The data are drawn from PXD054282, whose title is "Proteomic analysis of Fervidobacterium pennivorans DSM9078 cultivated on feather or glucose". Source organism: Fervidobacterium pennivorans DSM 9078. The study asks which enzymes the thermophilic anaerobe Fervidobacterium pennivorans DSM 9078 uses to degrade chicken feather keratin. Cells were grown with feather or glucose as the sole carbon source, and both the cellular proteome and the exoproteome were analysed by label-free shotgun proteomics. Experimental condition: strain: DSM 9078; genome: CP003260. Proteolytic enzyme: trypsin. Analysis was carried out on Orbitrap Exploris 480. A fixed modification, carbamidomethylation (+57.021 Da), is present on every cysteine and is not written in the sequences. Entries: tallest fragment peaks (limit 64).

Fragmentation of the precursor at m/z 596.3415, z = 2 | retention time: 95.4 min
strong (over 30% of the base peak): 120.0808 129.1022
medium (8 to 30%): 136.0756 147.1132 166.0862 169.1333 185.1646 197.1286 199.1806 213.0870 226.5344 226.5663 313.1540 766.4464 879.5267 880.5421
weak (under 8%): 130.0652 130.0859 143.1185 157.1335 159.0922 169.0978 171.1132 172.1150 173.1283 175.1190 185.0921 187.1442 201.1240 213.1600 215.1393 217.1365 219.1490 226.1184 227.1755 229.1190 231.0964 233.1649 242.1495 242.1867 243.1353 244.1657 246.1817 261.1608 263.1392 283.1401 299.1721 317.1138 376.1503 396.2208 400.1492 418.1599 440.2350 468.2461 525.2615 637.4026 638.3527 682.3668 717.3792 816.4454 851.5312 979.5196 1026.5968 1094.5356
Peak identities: imm(F) at 120.0808, y1 at 166.0862, b2 at 242.1867, internal GPQ at 283.1401, y2 at 313.1540, internal LGPQ at 396.2208, internal PQLE at 468.2461, b6 at 637.4026, b7 at 766.4464, a8 at 851.5312, b8 at 879.5267, b9 at 1026.5968
Match: KLGPQLELFF
Assignment confidence: 99%
Mods: none; Monoisotopic mass: 1190.6699 Da; Precursor mass error: -1.3 ppm; Share of listed intensity explained: 36%; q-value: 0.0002; Taxon: Fervidobacterium pennivorans; Precursor neutral mass: 1190.668 Da; Cleavage: one end was not made by the enzyme; Residues whose order the peaks leave open: K1-L2, G3-L6